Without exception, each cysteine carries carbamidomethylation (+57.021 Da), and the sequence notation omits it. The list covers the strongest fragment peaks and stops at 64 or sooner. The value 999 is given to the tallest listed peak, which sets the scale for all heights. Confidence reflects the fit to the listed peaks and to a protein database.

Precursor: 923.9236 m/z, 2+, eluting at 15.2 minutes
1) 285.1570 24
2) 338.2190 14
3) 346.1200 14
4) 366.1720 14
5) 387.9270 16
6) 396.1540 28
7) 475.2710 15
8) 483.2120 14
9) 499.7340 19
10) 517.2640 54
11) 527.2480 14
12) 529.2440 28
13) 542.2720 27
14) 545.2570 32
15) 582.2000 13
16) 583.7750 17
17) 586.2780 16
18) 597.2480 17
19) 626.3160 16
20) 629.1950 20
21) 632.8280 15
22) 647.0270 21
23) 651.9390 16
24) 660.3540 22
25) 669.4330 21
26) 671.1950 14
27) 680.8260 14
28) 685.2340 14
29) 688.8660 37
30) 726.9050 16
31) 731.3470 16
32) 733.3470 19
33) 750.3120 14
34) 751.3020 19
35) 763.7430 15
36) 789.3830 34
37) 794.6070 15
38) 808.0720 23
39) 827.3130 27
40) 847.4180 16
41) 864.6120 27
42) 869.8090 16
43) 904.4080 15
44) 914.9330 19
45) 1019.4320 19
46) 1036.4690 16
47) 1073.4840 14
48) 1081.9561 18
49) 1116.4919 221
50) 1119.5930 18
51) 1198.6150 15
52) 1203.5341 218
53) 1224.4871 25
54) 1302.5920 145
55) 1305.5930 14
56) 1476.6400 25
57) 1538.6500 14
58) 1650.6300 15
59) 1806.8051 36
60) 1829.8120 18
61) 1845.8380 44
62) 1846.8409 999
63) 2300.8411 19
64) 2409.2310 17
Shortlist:
#1 TDGTGIVSPDDETPTWR, 0.90
PTMs: none | Elemental formula: C78H119N21O31 | Error: -2.9 ppm | Cleavages seen: 7 of 16 | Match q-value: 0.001 | Observed mass: 1845.833 Da
Matched peaks:
m/z 517.2640: a6+
m/z 527.2480: b6-H2O+
m/z 542.2720: y4-NH3+
m/z 545.2570: b6+
m/z 626.3160: b7-H2O+
m/z 660.3540: y5+
m/z 731.3470: b8+
m/z 789.3830: y6+
m/z 904.4080: y7+
m/z 914.9330: prec-H2O++
m/z 1019.4320: y8+
m/z 1116.4919: y9+
m/z 1203.5341: y10+
m/z 1302.5920: y11+
m/z 1846.8409: prec+

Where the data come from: Sample species: Halobacterium salinarum NRC-1. Conditions of this sample: strain: NRC-1; material: cell envelope extract; extract: cell envelope proteins, tryptic digest. Cleaved with trypsin. The mass spectrometer used for acquisition was maXis.